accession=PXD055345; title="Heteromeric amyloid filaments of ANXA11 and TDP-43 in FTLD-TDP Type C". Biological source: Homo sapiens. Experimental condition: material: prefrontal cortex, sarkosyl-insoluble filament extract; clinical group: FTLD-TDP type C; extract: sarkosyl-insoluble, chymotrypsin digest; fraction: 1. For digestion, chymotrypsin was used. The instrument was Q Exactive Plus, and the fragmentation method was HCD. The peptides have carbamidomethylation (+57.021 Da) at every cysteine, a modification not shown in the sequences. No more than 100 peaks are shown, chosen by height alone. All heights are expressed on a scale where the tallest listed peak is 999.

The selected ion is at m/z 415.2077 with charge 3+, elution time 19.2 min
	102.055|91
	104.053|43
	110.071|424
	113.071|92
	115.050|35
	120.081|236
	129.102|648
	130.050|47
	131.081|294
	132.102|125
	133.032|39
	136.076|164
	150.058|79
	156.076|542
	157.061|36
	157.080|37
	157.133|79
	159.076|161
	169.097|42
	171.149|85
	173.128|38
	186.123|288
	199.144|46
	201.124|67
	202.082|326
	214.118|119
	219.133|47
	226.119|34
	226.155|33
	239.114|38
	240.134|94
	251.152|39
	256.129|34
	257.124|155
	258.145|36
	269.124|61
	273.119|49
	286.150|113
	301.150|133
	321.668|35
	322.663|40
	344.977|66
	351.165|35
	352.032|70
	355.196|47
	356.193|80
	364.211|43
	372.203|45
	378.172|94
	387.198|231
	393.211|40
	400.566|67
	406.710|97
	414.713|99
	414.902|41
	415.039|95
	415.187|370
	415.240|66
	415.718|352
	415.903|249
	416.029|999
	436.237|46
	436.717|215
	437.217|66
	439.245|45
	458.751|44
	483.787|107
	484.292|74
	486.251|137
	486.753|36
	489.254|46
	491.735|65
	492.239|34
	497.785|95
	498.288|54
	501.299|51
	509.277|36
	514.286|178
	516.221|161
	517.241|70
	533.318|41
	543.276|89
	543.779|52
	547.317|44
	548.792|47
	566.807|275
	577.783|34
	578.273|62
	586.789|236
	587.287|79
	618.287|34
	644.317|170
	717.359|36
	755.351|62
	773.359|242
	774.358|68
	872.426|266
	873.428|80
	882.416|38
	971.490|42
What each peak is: 102.055 = E immonium, 110.071 = H immonium, 131.081 = a2, 156.076 = y1, 157.080 = y1 isotope, 159.076 = b2, 239.114 = y2-H2O, 257.124 = y2, 273.119 = b3, 301.150 = int. SNV, 322.663 = y5(2+), 356.193 = y3, 436.717 = y7(2+), 437.217 = y7(2+) isotope, 486.251 = y8(2+), 486.753 = y8(2+) isotope, 516.221 = y4, 517.241 = int. VEKC, 543.276 = y9(2+), 543.779 = y9(2+) isotope, 577.783 = y10-H2O(2+), 578.273 = y10-NH3(2+), 586.789 = y10(2+), 587.287 = y10(2+) isotope, 644.317 = y5, 755.351 = y6-H2O, 773.359 = y6, 774.358 = y6 isotope, 872.426 = y7, 873.428 = y7 isotope, 971.490 = y8
Suggested sequence: ASNVVEKCVTH
Confidence: 99%
Mods: only the fixed ones | Elemental formula: C51H86N16O18S | Theoretical neutral mass: 1242.6027 Da | Precursor error: -1.1 ppm | Matched intensity: 36% | Cleavages seen: 10 of 10 | Termini: one end was not made by the enzyme | Stretches of unproven order: none